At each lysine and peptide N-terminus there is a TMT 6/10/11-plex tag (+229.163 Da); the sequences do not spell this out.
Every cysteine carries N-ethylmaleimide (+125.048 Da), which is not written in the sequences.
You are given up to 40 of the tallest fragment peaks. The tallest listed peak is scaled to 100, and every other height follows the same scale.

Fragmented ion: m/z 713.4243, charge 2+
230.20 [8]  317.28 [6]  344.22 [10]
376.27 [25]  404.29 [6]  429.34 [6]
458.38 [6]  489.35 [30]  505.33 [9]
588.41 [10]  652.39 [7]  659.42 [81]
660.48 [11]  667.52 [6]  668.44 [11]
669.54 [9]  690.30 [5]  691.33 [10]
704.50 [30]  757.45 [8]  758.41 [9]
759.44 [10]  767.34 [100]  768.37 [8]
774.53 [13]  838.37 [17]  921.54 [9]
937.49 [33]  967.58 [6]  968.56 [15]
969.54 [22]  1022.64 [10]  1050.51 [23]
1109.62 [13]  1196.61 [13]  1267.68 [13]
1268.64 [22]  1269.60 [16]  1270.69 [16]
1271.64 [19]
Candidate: SSTFDAVLK
ID confidence: 99%
Molecular formula: C59[13C]8H110N12[15N]2O19 | Calculated monoisotopic mass: 1424.8281 Da | Mass error: +4.2 ppm | Bonds covered: 8 of 8 | Protein's organism: Mus musculus | Neutral mass: 1424.834 Da
Assignments: b1 317.28; y1 or a2 376.27; b2 404.29; y2 489.35; b3 505.33; y3 588.41; b4 652.39; y4 659.42; y4 M+1 660.48; precursor-H2O++ 704.50; y5-NH3 757.45; b5 767.34; b5 M+1 768.37; y5 774.53; b6 838.37; y6 921.54; b7 937.49; y7 1022.64; b8 1050.51; y8 1109.62

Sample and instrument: The sample was prepared from Mus musculus. Proteins were proteolysed with trypsin. Data were collected with CID fragmentation on LTQ Orbitrap Velos. MS2 resolution: low (0.5 m/z tolerance).